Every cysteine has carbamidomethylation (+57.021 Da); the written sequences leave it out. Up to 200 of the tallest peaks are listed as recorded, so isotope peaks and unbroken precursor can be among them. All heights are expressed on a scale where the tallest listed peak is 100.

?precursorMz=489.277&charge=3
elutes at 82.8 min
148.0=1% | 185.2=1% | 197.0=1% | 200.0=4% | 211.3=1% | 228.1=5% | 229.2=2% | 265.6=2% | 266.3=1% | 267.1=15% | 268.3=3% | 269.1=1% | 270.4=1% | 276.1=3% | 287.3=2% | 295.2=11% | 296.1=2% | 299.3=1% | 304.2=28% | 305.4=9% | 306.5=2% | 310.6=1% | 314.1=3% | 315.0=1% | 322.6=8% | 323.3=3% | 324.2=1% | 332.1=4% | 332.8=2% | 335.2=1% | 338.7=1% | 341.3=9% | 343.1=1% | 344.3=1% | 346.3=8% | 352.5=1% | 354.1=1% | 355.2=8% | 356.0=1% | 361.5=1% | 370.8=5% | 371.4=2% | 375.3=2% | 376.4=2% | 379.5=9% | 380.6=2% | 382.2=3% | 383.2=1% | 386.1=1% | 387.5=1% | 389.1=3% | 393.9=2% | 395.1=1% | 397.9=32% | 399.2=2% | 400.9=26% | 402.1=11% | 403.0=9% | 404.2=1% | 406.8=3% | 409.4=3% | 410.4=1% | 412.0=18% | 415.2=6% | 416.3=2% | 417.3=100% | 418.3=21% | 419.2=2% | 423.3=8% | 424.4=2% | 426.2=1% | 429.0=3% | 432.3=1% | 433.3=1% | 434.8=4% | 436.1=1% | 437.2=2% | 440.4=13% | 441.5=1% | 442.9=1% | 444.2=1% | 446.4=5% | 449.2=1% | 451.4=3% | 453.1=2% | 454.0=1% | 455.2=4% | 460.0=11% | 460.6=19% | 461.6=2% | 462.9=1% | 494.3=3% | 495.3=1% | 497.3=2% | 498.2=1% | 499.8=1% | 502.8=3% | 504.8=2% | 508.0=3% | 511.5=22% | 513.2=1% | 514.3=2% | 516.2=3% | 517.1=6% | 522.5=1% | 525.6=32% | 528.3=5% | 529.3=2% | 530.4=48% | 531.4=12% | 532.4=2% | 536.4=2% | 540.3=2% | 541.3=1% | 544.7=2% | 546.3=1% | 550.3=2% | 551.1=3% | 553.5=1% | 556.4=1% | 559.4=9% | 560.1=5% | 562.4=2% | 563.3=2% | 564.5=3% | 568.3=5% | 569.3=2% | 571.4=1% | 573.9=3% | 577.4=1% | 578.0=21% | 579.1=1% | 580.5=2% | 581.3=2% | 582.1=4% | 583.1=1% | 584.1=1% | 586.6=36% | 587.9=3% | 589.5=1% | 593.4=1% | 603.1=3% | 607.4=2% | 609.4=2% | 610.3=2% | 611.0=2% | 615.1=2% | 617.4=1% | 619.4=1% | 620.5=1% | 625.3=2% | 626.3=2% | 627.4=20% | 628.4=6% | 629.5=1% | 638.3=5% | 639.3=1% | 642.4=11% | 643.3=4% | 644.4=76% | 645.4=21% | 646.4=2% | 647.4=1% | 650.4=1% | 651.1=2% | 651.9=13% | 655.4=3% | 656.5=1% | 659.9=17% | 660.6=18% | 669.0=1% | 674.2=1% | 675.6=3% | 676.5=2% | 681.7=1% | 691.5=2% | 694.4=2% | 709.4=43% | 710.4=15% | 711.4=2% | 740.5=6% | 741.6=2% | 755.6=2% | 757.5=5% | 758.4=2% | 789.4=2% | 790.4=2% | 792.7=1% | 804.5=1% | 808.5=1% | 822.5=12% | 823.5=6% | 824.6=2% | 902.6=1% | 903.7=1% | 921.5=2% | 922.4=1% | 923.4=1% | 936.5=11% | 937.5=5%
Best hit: FFKAGSALNLIRE
Confidence: almost certain, 99%
Modified residues: none | Calculated mass: 1464.8089 Da | Intensity explained: 55% | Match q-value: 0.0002 | Source protein: Aconitase-ribosomal protein bL21m fusion protein (aco2, Q9P7D4) | Protein positions: 778-790 | Order not shown by the fragments: G5-S6, R12-E13
Ion assignments: a2 = 267.1; b2 = 295.2; y2 = 304.2; b7-H2O++ = 346.3; b7++ = 355.2; y6++ = 379.5; y3-H2O = 399.2; b8++ = 412.0; y3 = 417.3; y3 iso1 = 418.3; b3 = 423.3; b3 iso1 = 424.4; y12+++ or b12+++ = 440.4; b9-H2O++ = 460.0; b4 = 494.3; b4 iso1 = 495.3; b10++ = 525.6; y4 = 530.4; y4 iso1 = 531.4; y11++ = 586.6; y5-NH3 = 627.4; y5-NH3 iso1 = 628.4; b6 = 638.3; b6 iso1 = 639.3; y5 = 644.4; y5 iso1 = 645.4; y12++ or b12++ = 659.9; b7 = 709.4; b7 iso1 = 710.4; y6 = 757.5; y6 iso1 = 758.4; b8 = 822.5; b8 iso1 = 823.5; b9 = 936.5; b9 iso1 = 937.5

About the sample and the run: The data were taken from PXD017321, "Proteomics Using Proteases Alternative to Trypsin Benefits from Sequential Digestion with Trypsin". The biological material was derived from Schizosaccharomyces pombe OY26. Sample details: strain: oy26; material: whole cell lysate; extract: in-gel digest with GluC. Proteolytic enzyme: Glu-C. The fragmentation method was CID, and the measurements were made on LTQ Orbitrap Elite. Expect fragment mass errors of up to 0.5 m/z.